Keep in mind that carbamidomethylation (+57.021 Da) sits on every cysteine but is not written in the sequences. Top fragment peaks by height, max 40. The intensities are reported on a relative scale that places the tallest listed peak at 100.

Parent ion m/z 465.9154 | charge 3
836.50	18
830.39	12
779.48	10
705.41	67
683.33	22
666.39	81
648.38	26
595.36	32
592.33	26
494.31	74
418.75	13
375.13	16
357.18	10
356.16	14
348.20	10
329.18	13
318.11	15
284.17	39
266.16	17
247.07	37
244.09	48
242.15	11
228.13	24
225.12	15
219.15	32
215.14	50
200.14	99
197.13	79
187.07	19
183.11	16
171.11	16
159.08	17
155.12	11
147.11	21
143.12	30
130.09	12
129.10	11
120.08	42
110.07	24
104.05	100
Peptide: ELMDAGIATPLHK - 99%
Modifications: none
Formula: C61H102N16O19S
Share of listed intensity explained: 64%
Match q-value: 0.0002
From protein: phosphoenolpyruvate carboxykinase (GTP) (PLOB_00004381, A0ABN8QBF0)
Taxon: Porites lobata
Order not shown by the fragments: E1-A5, P10-L11
Peak annotations: 104.05 M immonium, 110.07 H immonium, 129.10 y_1-H2O, 130.09 y_1-NH3, 143.12 int. GI-CO, 147.11 y_1, 159.08 int. DA-CO, 171.11 int. GI, 187.07 int. DA, 215.14 a_2, 225.12 b_2-H2O, 242.15 int. AGI, 244.09 int. DAG, 247.07 int. MD, 266.16 y_2-H2O, 284.17 y_2, 318.11 int. MDA, 348.20 int. PLH, 356.16 b_3-H2O, 357.18 int. DAGI, 375.13 int. MDAG, 418.75 y_8 2+, 494.31 y_4, 595.36 y_5, 648.38 y_6-H2O, 666.39 y_6, 779.48 y_7, 836.50 y_8

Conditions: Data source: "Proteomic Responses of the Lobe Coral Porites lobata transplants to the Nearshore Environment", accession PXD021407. In terms of species, the sample is from Porites lobata. Reciprocal transplant experiment with lobe coral colonies from a polluted nearshore site and a less polluted offshore site, testing whether the populations are locally adapted. Fragments of three colonies per population were back- or cross-transplanted for 30 days (4 origin-by-site treatments) and the coral host proteome was compared. Enzymatic digestion was performed using trypsin. Acquisition details: instrument Q Exactive, fragmentation HCD.